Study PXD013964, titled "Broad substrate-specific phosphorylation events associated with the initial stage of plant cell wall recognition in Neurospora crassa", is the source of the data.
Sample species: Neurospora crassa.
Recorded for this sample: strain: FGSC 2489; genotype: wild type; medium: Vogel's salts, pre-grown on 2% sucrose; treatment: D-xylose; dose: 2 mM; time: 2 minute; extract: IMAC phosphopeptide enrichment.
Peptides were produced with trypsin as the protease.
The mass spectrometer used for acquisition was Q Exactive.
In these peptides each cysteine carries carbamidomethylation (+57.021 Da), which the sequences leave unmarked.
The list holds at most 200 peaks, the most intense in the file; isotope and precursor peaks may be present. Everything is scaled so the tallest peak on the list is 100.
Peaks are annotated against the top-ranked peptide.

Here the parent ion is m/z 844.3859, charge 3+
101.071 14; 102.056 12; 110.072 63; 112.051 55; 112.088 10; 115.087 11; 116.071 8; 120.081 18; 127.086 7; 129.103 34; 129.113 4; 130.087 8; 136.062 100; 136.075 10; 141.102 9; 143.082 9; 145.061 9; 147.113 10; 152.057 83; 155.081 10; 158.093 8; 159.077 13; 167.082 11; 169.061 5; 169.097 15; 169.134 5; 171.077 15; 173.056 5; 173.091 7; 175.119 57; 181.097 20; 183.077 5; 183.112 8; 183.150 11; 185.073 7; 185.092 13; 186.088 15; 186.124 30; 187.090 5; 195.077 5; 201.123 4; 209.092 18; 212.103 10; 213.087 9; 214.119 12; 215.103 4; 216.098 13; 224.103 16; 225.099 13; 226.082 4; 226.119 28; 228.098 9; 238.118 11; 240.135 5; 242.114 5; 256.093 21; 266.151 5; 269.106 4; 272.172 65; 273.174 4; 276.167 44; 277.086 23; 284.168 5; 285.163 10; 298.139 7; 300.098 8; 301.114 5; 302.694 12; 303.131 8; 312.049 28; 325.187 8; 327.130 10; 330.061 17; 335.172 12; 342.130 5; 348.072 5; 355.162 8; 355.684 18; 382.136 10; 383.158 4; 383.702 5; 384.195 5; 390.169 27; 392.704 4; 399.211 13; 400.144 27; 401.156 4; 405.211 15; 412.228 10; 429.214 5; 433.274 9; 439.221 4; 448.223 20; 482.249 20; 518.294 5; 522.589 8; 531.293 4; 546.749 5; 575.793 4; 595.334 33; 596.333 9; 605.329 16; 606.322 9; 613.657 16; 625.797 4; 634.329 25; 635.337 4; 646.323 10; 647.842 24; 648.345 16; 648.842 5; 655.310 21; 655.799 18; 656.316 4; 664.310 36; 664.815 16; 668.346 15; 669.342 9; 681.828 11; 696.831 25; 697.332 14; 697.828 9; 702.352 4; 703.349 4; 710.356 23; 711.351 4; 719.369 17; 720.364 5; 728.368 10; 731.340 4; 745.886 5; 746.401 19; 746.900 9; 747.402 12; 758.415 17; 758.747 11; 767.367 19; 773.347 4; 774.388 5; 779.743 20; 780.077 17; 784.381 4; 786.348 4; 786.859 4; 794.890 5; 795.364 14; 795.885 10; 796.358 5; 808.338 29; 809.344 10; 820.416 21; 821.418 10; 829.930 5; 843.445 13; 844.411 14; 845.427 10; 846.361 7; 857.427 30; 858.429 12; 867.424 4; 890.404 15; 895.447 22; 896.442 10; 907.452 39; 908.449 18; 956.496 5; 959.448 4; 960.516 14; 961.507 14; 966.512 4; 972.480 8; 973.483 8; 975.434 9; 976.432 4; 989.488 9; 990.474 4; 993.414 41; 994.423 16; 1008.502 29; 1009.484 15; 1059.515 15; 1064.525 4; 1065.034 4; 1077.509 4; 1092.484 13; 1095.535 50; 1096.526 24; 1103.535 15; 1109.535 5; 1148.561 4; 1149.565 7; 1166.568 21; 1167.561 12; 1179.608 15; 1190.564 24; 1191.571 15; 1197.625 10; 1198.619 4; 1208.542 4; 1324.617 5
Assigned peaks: Q immonium (101.071), E immonium (102.056), R-NH3 immonium (112.088), a1 (129.113), y1-NH3 (158.093), y1 (175.119), y2 (276.167), b2 (285.163), int DGQ (301.114), int STN (303.131), b6-H3PO4(2+) (355.684), b7-H3PO4(2+) (384.195), b3 (399.211), y3 (405.211), b8-H3PO4(2+) (448.223), b4-H3PO4 (482.249), y4 (518.294), b9(2+) (546.749), b5-H3PO4 (595.334), b5-H3PO4 isotope (596.333), y5 (605.329), y12-NH3(2+) (625.797), y6-NH3 (702.352), b6-H3PO4 (710.356), y6 (719.369), b6 (808.338), b6 isotope (809.344), y7 (820.416), y7 isotope (821.418), b8-H3PO4 (895.447), y8 (907.452), y8 isotope (908.449), y9-H2O (990.474), b8 (993.414), b8 isotope (994.423), y9 (1008.502), y10-H2O (1077.509), b9 (1092.484), y10 (1095.535), b10-H3PO4 (1109.535), y11-H2O (1148.561), y11 (1166.568), y11 isotope (1167.561)
Peptide call: RQNT(ph)LDGQVDGTASTSTNSIETR [near certain]
Modified residues: phosphorylation on T4; Molecular formula: C96H164N33O45P; Mass error: +2.4 ppm; Matched intensity: 26%; Bonds covered: 16 of 22; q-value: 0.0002; Observed mass: 2530.136 Da; Stretches of unproven order: R1-Q2, T4-D6, G7-Q8, D10-T12